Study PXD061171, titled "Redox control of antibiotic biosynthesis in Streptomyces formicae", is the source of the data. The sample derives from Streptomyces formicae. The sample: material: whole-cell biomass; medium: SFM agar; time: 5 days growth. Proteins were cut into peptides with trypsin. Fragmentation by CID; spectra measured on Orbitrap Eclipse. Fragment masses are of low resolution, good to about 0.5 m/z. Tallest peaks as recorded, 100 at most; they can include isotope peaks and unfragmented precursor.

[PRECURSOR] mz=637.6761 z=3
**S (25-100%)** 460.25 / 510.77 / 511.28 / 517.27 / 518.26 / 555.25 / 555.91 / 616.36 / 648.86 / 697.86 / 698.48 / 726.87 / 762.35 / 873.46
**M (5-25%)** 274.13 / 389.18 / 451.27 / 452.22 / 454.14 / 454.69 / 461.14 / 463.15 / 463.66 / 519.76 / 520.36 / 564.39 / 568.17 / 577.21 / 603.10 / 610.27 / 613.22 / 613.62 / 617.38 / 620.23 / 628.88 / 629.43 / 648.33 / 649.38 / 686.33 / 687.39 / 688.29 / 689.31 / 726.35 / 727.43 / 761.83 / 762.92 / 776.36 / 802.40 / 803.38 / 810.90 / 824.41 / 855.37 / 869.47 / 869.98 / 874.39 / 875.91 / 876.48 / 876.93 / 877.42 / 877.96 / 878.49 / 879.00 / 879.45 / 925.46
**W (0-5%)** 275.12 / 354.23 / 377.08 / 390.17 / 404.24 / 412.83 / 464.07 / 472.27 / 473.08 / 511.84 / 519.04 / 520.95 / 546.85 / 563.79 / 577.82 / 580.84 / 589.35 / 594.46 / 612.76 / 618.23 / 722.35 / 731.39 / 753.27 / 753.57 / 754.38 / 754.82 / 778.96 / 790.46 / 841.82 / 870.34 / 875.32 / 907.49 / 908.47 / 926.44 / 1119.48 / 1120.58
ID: [TMTpro]-TSPYATLADAVGADVR (confidence 0.90)
Modifications: a TMTpro tag on the N-terminus; Calculated mass: 1910.0070 Da; Matched intensity: 32%; Organism: Streptomyces formicae; Precursor neutral mass: 1910.006 Da
Fragment ions:
517.27,y5
697.86,b11++
726.87,b12++
616.36,y6
555.25,b8++
873.46,y9
460.25,y4
648.33,b10++
802.40,y8
874.39,y9 isotope
389.18,y3
274.13,y2
761.83,b13++
803.38,y8 isotope
461.14,y4 isotope
824.41,b5
687.39,y7
925.46,b6
390.17,y3 isotope
907.49,b6-H2O